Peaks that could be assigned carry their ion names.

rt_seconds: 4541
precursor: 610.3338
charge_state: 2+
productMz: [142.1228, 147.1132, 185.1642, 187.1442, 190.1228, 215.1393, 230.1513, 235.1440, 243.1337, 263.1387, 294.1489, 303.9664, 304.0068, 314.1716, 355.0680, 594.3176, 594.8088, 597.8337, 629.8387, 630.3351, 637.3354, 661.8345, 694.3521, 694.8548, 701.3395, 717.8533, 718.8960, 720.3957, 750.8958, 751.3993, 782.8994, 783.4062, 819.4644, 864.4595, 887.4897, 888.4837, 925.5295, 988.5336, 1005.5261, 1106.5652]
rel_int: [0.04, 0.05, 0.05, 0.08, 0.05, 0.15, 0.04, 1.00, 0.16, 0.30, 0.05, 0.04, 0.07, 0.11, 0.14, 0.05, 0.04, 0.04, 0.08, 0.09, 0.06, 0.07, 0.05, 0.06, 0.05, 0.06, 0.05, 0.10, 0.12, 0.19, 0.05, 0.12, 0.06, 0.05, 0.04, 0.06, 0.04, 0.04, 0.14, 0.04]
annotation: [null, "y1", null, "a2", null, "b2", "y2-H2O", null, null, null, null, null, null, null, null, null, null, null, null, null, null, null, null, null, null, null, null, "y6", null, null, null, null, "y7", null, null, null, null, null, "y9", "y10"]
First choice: LTGEVLDIMTK 0.99
PTMs: none
Calculated monoisotopic mass: 1218.6530 Da
Explained intensity: 16%
Bonds covered: 5 of 10
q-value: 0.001
Neutral mass: 1218.653 Da

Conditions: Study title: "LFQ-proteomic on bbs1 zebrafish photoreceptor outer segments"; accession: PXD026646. The sample comes from Danio rerio. Outer segments isolated from dissected retinae, sucrose gradient enrichment, iST kit digestion (trypsin), iRT spike-in; nanoLC C18 (M-Class) on Q Exactive HF-X, DDA top20 HCD, label-free quantification. Recorded for this sample: material: photoreceptor outer segments (retina); genotype: wild type sibling; time: adult, 5 months; extract: sucrose gradient enriched outer segments. Enzyme used for proteolysis: trypsin. Precursors were fragmented using HCD.